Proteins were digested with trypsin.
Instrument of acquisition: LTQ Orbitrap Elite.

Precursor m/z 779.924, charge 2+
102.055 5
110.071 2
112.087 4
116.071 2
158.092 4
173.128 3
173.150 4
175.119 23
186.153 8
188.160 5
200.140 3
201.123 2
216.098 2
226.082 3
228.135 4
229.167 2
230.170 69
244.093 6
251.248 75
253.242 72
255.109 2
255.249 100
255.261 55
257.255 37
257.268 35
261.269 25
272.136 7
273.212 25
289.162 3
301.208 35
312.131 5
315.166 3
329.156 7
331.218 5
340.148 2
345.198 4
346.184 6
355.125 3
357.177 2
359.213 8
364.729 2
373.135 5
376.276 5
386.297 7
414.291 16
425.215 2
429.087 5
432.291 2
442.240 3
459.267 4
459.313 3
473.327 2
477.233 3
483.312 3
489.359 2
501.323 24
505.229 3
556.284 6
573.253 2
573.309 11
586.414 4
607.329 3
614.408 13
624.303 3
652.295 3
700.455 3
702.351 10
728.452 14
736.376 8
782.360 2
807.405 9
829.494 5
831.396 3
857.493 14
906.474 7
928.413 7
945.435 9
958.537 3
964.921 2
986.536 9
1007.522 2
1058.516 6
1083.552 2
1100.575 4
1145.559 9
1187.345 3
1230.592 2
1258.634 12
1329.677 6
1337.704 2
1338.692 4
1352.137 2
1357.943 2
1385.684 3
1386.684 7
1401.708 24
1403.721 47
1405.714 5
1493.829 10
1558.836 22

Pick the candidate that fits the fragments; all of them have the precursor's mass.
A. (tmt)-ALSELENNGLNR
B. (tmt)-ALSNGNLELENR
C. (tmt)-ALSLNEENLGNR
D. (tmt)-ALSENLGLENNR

C = (tmt)-ALSLNEENLGNR.

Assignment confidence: confident, 99%
Fragment annotation:
- 175.12: y1
- 289.16: y2
- 346.18: y3
- 459.27: y4
- 573.31: y5
- 702.35: y6
- 831.40: y7
- 945.44: y8
- 1058.52: y9
- 1145.56: y10
- 1258.63: y11
- 301.21: b1
- 414.29: b2
- 501.32: b3
- 614.41: b4
- 728.45: b5
- 857.49: b6
- 986.54: b7
- 1100.58: b8
- 158.09: y1-17
- 272.14: y2-17
- 329.16: y3-17
- 442.24: y4-17
- 556.28: y5-17
- 928.41: y8-17
- 483.31: b3-18
- 1083.55: b8-17
- 273.21: a1
- 386.30: a2
- 473.33: a3
- 586.41: a4
- 700.46: a5
- 829.49: a6
- 958.54: a7
- 1558.84: precursor
- 315.17: internal SLN
- 355.13: internal NEE-18
- 357.18: internal LNE
- 373.14: internal NEE
- 102.06: imm(E)
- 112.09: imm(R-17)
- 230.17: cleaved tag